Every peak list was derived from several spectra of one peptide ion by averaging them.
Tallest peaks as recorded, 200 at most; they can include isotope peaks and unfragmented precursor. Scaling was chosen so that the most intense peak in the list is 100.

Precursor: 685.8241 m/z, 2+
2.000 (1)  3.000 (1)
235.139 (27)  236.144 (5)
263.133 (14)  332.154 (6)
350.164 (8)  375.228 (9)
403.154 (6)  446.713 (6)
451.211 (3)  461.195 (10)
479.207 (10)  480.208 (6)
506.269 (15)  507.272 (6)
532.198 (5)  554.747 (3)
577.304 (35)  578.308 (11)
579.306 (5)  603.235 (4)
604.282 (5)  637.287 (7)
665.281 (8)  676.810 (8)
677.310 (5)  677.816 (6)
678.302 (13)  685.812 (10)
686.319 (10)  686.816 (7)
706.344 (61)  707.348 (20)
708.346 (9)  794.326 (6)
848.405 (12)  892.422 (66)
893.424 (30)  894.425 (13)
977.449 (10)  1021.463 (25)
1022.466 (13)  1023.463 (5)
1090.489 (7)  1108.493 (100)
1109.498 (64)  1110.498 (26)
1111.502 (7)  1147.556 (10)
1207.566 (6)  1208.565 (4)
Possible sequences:
1. YVSEWEAMVTR 99%
Monoisotopic mass: 1369.6336 Da
Share of listed intensity explained: 93%
Order taken from the database: V9-R11
Fragment ions: a2 (235.139), a2 13C (236.144), b2 (263.133), b3-H2O (332.154), b3 (350.164), y3 (375.228), internal-SEW (403.154), y7 2+ (446.713), a4 (451.211), b4-H2O (461.195), b4 (479.207), b4 13C (480.208), y4 (506.269), y4 13C (507.272), internal-SEWE (532.198), y9 2+ (554.747), y5 (577.304), y5 13C (578.308), y5 13C2 (579.306), y10 2+ (604.282), a5 (637.287), b5 (665.281), precursor-H2O 2+ (676.810), precursor-H2O 2+ 13C (677.310), precursor-H2O 2+ 13C2 (677.816), precursor 2+ (685.812), precursor 2+ 13C (686.319), precursor 2+ 13C2 (686.816), y6 (706.344), y6 13C (707.348), y6 13C2 (708.346), b6 (794.326), y7 (892.422), y7 13C (893.424), y7 13C2 (894.425), y8 (1021.463), y8 13C (1022.466), y8 13C2 (1023.463), y9-H2O (1090.489), y9 (1108.493), y9 13C (1109.498), y9 13C2 (1110.498), y9 13C3 (1111.502), y10 (1207.566), y10 13C (1208.565)

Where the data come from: Sample: Zea mays. Method used for fragmentation: CID.